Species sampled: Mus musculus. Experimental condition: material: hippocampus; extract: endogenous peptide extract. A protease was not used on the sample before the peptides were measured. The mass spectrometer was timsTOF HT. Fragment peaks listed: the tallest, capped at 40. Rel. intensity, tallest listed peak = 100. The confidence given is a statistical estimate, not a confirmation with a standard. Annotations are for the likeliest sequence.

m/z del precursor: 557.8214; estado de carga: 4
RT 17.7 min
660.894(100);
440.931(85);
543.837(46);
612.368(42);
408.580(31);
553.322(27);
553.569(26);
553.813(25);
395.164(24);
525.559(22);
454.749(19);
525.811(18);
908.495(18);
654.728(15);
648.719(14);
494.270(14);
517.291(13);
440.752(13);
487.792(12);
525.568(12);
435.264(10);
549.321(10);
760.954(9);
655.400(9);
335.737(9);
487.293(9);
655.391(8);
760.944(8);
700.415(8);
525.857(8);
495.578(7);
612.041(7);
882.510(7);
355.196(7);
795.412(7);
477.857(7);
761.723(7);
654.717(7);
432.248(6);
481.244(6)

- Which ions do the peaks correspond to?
  y5++ = 335.737, y8++ = 487.293, y9++ = 543.837, y10++ = 612.368, y10+++ = 408.580, y11++ = 660.894, y11+++ = 440.931, y13++ = 760.944, y16+++ = 612.041, y17+++ = 654.728, y18+++ = 700.415, y18++++ = 525.559, b3 = 395.164, b7 = 795.412, b8 = 908.495, b8++ = 454.749, b9-H2O++ = 494.270, precursor-H2O++++ = 553.322, precursor-NH3++++ = 553.569, y18++++ isotope = 525.811

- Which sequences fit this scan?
  [Acetyl]-SHQGKKSIPHITSDRLLIR 99%